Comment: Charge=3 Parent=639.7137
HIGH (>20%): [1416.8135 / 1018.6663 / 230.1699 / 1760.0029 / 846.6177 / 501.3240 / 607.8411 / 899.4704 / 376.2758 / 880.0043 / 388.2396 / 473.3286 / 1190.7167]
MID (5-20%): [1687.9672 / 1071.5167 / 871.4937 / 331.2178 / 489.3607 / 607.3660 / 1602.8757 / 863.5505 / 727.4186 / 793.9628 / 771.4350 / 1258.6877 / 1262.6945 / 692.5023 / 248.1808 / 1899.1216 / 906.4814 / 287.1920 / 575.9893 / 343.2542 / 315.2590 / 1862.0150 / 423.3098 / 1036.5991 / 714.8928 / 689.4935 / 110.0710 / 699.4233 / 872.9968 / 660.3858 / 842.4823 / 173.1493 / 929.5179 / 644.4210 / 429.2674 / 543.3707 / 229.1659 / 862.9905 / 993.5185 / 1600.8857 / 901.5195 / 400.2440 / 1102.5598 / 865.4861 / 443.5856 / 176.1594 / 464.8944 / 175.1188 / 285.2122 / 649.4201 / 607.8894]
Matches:
1. (+229.16)-TGLPEGDGDK(+229.16)LK(+229.16) (99%)
Modifications: a TMT 6/10/11-plex tag on the N-terminus, a TMT 6/10/11-plex tag on K10 and a TMT 6/10/11-plex tag on K12
Calculated mass: 1916.1187 Da
Precursor mass error: +0.3 ppm
Share of listed intensity explained: 57%
Bonds covered: 9 of 11
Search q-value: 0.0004
Measured neutral mass: 1916.119 Da
Order not fixed by the main ion series: G6-D7, G8-D9
Peak labels: 230.17: intact tag | 331.22: b1 | 376.28: y1 | 388.24: b2 | 473.33: a3 | 489.36: y2 | 501.32: b3 | 660.39: y8++ | 699.42: a5 | 714.89: b10++ | 727.42: b5 | 771.44: b11++ | 793.96: y11++ | 846.62: y3 | 899.47: b7 | 1018.67: y5 | 1071.52: b9 | 1190.72: y7 | 1416.81: y9

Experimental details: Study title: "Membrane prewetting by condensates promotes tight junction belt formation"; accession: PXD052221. Organism(s): Canis lupus familiaris. Sample conditions: strain: MDCK-II. Digestion of the proteins employed trypsin. The mass spectrometer used for acquisition was Orbitrap Fusion Lumos.